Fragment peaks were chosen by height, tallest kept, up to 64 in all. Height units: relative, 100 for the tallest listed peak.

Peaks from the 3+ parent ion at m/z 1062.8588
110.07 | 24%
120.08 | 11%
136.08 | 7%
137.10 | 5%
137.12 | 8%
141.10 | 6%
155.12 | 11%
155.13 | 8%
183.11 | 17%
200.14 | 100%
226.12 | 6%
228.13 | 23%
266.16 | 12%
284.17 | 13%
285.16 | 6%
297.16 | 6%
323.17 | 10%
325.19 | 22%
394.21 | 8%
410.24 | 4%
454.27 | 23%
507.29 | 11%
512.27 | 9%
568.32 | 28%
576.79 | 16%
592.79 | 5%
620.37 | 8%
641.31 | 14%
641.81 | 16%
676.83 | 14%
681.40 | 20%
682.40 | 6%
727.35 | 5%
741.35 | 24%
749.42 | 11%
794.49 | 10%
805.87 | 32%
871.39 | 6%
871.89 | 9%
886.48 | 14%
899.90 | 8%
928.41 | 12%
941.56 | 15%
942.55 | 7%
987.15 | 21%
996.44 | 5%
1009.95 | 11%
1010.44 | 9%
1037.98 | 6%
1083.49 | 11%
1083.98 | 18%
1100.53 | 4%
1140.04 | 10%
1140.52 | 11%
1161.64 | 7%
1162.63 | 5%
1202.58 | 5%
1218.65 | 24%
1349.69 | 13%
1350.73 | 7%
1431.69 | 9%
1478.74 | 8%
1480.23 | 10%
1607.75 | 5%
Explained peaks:
mz,ion
155.13,y1 +K(+8)
284.17,y2 +E
454.27,y4 +GI
568.32,y5 +N
681.40,y6 +I
794.49,y7 +I
941.56,y8 +F
1161.64,y10 +GY
1218.65,y11 +G
1349.69,y12 +M
1478.74,y13 +E
1431.69,y25++
1480.23,y26++ +P
987.15,y26+++
228.13,b2 +NL
325.19,b3 +P
137.12,y1-H2O
266.16,y2-H2O
200.14,a2
226.12,int PQ
285.16,int ING
297.16,int PQA
323.17,int PPQ
394.21,int PPQA
410.24,int PQAL
507.29,int PPQAL
620.37,int PPQALI
110.07,imm. H
120.08,imm. F
136.08,imm. Y
Top candidate: NLPPQALIEHHEEAEEMGGYFIINGIEK(+8) (prob. 0.90)
PTMs: a heavy SILAC label on K28
Chemical formula: C136[13C]6H216N34[15N]2O45S
Calculated monoisotopic mass: 3185.5583 Da
Precursor mass error: -1.2 ppm
Bonds covered: 13 of 27
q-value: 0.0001
Protein: DNA-directed RNA polymerase I subunit RPA2 (POLR1B, Q9H9Y6)
Residues: 150-177
Observed mass: 3185.555 Da
Order not fixed by the main ion series: N1-L2, P4-E15, G19-Y20, G25-I26

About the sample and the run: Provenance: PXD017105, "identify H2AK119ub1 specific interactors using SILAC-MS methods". The analysed material came from Homo sapiens. The study seeks nuclear proteins that bind specifically to nucleosomes carrying H2A lysine 119 monoubiquitination. Immobilised unmodified H2A or H2AK119ub1 mononucleosomes were incubated with SILAC light or heavy 293T nuclear extracts, and the pull-downs were combined and analysed in forward and label-swapped reverse experiments, each in duplicate. Recorded for this sample: strain: HEK293T; material: nuclear extract pull-down; extract: mononucleosome pull-down, in-gel digest; bait: H2AK119ub1 mononucleosome and unmodified H2A mononucleosome mixed. Protease used: trypsin. Instrument and fragmentation method: Q Exactive, HCD.